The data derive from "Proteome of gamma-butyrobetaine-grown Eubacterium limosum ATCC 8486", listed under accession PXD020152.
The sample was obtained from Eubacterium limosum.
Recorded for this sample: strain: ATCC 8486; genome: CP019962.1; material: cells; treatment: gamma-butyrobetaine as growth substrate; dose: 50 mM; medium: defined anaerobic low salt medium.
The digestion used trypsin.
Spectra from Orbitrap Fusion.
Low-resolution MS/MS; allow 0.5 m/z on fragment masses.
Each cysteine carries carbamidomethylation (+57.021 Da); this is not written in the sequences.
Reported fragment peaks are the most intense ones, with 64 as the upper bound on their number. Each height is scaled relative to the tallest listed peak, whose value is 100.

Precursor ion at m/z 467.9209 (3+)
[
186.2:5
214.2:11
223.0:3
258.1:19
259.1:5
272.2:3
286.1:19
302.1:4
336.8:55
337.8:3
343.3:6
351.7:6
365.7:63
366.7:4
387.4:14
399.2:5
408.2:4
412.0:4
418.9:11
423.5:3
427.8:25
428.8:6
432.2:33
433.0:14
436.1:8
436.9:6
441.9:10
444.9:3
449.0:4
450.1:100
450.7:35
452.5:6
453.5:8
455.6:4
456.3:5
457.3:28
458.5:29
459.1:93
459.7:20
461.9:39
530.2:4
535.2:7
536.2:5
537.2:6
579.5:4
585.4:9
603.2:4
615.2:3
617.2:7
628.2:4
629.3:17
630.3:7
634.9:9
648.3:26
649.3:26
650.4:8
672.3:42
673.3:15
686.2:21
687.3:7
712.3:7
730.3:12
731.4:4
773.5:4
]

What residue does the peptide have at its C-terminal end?
K, lysine.

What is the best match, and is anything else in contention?
TAEVEVTPDLTVK
Estimated probability: 0.99

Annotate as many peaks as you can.
365.7: b7++
336.8: y6++
672.3: y6
461.9: precursor-H2O+++
427.8: y8-H2O++
629.3: b6
673.3: y6 isotope
387.4: y7++
730.3: b7
630.3: b6 isotope
436.9: y8++
530.2: b5
773.5: y7
302.1: b3
731.4: b7 isotope

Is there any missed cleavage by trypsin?
No.